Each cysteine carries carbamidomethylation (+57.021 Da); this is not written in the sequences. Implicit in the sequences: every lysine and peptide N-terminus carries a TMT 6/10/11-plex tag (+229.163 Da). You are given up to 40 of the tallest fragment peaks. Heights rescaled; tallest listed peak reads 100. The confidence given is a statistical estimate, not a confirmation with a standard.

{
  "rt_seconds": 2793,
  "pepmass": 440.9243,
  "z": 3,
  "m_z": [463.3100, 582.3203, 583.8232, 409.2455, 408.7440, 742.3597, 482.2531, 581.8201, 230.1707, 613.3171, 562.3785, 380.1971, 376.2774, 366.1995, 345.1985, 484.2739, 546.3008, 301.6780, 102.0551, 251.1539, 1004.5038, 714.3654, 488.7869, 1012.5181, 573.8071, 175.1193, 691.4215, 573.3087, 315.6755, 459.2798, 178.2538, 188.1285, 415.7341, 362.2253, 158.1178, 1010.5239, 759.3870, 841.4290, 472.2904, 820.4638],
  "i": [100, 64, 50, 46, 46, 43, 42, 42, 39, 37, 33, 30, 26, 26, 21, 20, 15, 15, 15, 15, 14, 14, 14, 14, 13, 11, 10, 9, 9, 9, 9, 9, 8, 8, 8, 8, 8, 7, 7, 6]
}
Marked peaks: y1 +K at 376.2774, y2 +S at 463.3100, y3 +V at 562.3785, y4 +E at 691.4215, y5 +E at 820.4638, y6^2 +R at 488.7869, b1 +D at 345.1985, b2^2 +R at 251.1539, b3^2 +E at 315.6755, b4 +E at 759.3870, b4^2 at 380.1971, b2-NH3 at 484.2739, b3-NH3 at 613.3171, b4-NH3 at 742.3597, b5-NH3 at 841.4290, immonium E at 102.0551, tag ion at 230.1707
Peptide matches:
1) DREEVSK: confident, 99%
PTMs: only the fixed ones
Chemical formula: C50[13C]8H99N13[15N]2O19
Share of listed intensity explained: 47%
Bond coverage: 6 of 6
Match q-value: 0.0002
Protein match: Uncharacterized protein (Dhaf_2190, B8FSL3)
Precursor neutral mass: 1319.751 Da

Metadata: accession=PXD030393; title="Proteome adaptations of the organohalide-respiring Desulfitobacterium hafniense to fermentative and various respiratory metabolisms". Sampled organism(s): Desulfitobacterium hafniense DCB-2. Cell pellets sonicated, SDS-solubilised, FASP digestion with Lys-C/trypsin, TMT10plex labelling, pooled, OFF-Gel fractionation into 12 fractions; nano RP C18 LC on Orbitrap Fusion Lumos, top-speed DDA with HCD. Experimental condition: strain: DCB-2; material: cells; extract: OFF-Gel peptide fraction; fraction: 02. Cleaved with trypsin. The fragmentation method was HCD, and the measurements were made on Orbitrap Fusion Lumos.